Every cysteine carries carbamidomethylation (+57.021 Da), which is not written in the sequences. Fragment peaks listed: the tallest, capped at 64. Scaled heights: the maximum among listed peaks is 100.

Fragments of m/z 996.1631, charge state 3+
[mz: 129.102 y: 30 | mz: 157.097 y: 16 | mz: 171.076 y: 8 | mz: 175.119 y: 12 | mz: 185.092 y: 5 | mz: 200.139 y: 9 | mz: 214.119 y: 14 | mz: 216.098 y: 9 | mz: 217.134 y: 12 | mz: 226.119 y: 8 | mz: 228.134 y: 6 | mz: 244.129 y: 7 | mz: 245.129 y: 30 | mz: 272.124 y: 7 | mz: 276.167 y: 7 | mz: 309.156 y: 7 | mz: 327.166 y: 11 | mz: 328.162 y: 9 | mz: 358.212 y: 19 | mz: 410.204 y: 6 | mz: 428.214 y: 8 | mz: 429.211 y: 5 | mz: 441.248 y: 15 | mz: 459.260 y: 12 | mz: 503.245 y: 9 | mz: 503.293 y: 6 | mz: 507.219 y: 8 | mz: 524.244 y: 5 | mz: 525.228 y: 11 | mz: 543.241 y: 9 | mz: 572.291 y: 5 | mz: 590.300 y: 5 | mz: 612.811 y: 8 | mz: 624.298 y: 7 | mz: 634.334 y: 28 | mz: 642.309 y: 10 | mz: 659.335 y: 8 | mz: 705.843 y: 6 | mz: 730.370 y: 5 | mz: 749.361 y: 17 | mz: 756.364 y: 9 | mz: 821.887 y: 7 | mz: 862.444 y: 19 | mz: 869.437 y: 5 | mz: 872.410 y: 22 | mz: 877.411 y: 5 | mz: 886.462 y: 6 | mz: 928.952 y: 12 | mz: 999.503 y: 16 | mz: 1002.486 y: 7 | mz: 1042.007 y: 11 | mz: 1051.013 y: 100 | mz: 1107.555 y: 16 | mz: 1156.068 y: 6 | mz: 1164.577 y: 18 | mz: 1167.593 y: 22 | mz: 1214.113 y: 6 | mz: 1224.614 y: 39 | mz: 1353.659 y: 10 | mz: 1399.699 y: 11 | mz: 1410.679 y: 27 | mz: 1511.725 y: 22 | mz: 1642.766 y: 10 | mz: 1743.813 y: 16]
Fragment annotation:
  175.12 y1 +R
  276.17 y2 +T
  503.29 y4 +NI
  634.33 y5 +M
  749.36 y6 +D
  862.44 y7 +L
  999.50 y8 +H
  1167.59 y10 +PA
  1224.61 y11 +G
  612.81 y11(2+)
  1353.66 y12 +E
  1410.68 y13 +G
  705.84 y13(2+)
  1511.73 y14 +T
  756.36 y14(2+)
  1642.77 y15 +M
  821.89 y15(2+)
  1743.81 y16 +T
  872.41 y16(2+)
  928.95 y17(2+) +I
  1002.49 y18(2+) +F
  1051.01 y19(2+) +P
  1107.56 y20(2+) +L
  1164.58 y21(2+) +N
  1214.11 y22(2+) +V
  157.10 b2 +GV
  244.13 b3 +S
  659.34 b7
  886.46 b9 +NL
  309.16 y5-17(2+)
  1042.01 y19-18(2+)
  1156.07 y21-17(2+)
  226.12 b3-18
  327.17 b4-18
  428.21 b5-18
  543.24 b6-17
  642.31 b7-17
  869.44 b9-17
  129.10 a2
  200.14 int(NL-28)
  214.12 int(NV)
  216.10 int(TN)
  217.13 int(PF-28)
  228.13 int(NL)
  245.13 int(PF)
  328.16 int(NVN)
  358.21 int(LPF)
  429.21 int(TNVN)
  441.25 int(NVNL)
  459.26 int(PFIT)
  590.30 int(PFITM)
Top hit: GVSTTNVNLPFITMTGEGPAHLDMNITR
Posterior probability: 99%
Mods: none
Molecular formula: C128H208N36O42S2
Precursor mass error: -0.5 ppm
Matched intensity: 89%
Bonds covered: 22 of 27
Measured neutral mass: 2985.467 Da
Specificity: one end was not made by the enzyme

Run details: Peptides were generated by digestion with trypsin. Spectra were recorded on Orbitrap Exploris 480 using HCD fragmentation.